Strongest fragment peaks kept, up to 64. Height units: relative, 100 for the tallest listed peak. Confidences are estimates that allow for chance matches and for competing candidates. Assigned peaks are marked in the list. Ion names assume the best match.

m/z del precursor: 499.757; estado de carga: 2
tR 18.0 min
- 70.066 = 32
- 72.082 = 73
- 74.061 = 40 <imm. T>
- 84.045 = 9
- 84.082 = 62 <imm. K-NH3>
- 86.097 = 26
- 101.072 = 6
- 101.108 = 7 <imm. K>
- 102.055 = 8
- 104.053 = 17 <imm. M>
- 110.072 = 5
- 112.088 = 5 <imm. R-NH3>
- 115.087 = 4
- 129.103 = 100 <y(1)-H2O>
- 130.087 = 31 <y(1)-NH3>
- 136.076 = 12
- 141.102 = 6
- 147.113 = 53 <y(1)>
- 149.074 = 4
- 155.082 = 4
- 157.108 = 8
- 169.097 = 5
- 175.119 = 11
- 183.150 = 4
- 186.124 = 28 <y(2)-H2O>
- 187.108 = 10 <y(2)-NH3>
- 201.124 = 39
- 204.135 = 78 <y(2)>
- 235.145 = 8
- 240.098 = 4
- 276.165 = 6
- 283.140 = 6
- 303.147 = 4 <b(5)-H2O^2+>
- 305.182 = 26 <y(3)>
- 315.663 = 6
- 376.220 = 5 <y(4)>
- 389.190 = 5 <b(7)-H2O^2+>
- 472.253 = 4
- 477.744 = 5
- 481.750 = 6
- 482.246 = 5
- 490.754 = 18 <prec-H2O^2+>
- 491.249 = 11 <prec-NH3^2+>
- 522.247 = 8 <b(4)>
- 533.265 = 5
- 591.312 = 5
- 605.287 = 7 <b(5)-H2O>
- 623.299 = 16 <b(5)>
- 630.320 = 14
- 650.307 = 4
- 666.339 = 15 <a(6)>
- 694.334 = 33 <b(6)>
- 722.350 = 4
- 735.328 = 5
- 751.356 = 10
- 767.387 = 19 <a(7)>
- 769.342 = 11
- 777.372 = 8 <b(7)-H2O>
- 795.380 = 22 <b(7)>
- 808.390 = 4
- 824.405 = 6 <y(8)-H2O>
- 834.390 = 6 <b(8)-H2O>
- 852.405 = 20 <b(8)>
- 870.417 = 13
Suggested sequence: RFSMTATGK (very high, 99%)
Modified residues: none
Calculated monoisotopic mass: 997.5015 Da
Share of listed intensity explained: 64%
From protein: Large ribosomal subunit protein bL35 (rpmI, A1B4C2)
Location: 13-21
Neutral mass: 997.499 Da

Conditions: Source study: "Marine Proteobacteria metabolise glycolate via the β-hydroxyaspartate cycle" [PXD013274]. In terms of species, the sample is from Paracoccus denitrificans PD1222. Experimental condition: strain: PD1222; material: cells; time: mid-exponential phase; extract: SDS lysate, tryptic peptides (SP3). enzyme=trypsin. The data come from Q Exactive.